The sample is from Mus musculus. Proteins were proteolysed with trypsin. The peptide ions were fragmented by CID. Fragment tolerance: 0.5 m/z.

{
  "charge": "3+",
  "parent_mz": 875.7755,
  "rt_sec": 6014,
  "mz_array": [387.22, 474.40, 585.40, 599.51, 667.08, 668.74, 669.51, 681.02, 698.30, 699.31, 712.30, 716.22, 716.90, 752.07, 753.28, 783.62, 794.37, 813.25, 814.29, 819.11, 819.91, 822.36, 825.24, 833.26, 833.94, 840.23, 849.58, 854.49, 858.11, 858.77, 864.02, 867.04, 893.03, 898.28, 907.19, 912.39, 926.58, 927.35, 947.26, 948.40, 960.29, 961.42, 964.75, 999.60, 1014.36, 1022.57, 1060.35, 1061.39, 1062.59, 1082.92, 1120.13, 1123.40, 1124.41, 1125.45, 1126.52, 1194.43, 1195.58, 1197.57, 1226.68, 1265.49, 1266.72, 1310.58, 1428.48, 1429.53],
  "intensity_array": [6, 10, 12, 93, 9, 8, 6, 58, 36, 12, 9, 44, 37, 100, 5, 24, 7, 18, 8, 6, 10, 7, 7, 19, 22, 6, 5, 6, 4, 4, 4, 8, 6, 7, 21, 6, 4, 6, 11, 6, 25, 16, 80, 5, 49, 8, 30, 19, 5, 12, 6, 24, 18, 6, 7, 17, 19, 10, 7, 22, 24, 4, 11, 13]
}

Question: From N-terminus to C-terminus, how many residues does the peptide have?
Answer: The peptide is 20 residues long.

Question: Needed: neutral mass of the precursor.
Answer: It is 2624.305 Da, since (m/z − 1.00728) × 3 gives that value.

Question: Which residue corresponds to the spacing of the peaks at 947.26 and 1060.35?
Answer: The distance between the peaks is 113.09, which fits the residue mass of leucine or isoleucine (L/I), 113.08.

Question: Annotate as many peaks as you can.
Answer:
* 387.22 = y3
* 698.30 = y6
* 813.25 = y7
* 960.29 = y8
* 1123.40 = y9
* 1194.43 = y10
* 1265.49 = y11
* 1428.48 = y12
* 783.62 = y13^2
* 840.23 = y14^2
* 947.26 = b6
* 1060.35 = b7
* 1197.57 = b8
* 599.51 = b8^2
* 681.02 = b9^2
* 716.22 = b10^2
* 752.07 = b11^2
* 833.26 = b12^2
* 907.19 = b13^2
* 964.75 = b14^2
* 1014.36 = b15^2
* 1120.13 = b17^2
* 699.31 = y6 13C
* 814.29 = y7 13C
* 948.40 = b6 13C
* 961.42 = y8 13C
* 1061.39 = b7 13C
* 1124.41 = y9 13C

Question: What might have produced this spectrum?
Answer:
- [TMT6plex]-WTNMNALHYAAYFDVPDLVR (very strong, 99%)

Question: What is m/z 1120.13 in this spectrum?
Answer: At m/z 1120.13 the ion is b17^2, which denotes the first 17 residues (WTNMNALHYAAYFDVPD), charge 2+.